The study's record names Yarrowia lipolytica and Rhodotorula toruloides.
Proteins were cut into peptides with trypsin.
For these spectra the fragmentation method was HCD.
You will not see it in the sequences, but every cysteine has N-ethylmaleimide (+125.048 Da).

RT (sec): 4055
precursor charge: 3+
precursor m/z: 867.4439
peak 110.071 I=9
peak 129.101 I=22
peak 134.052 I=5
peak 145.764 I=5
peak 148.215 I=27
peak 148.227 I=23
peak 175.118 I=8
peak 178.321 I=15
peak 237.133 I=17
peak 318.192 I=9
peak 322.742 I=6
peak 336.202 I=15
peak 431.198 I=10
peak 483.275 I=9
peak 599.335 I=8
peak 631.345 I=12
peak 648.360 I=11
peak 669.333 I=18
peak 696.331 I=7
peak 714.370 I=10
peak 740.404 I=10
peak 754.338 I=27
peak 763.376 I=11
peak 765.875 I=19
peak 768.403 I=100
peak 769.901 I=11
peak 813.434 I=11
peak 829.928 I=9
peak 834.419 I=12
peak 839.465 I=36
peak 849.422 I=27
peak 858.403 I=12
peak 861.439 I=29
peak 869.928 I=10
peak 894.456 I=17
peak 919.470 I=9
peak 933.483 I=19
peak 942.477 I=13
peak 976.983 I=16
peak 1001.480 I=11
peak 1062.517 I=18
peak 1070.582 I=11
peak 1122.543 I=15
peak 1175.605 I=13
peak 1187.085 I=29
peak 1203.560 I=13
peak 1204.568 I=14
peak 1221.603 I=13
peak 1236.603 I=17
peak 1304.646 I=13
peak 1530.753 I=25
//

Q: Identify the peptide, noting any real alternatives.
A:
1. KVEELDVEKPEELEAVDAELTSK: 0.99

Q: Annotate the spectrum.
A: 648.360 y6, 763.376 y7, 933.483 y9, 1062.517 y10, 1175.605 y11, 1304.646 y12, 1530.753 y14, 765.875 y14 2+, 829.928 y15 2+, 894.456 y16 2+, 1001.480 y18 2+, 1122.543 y20 2+, 1187.085 y21 2+, 1236.603 y22 2+, 599.335 b5, 714.370 b6, 813.434 b7, 942.477 b8, 1070.582 b9, 769.901 b13 2+, 834.419 b14 2+, 869.928 b15 2+, 919.470 b16 2+, 976.983 b17 2+, 129.101 y1-H2O, 861.439 precursor-H2O 3+

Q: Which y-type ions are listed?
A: y6, y7, y9, y10, y11, y12, y14, y15, y16, y18, y20, y21 and y22.

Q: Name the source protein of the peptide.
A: BY PROTMAP: gi|472584903|gb|EMS22478.1| tRNA binding protein [Rhodosporidium toruloides NP11] gi|647400962|emb|CDR46849.1| RHTO0S13e02520g1_1 [Rhodosporidium toruloides] (FGENESH: predicted gene_16.162, A0A0K3CS06, Rhodotorula toruloides), residues 85 to 107.

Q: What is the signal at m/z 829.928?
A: Ion y15 2+ is the peak at m/z 829.928: the last 15 residues (KPEELEAVDAELTSK), charge 2+.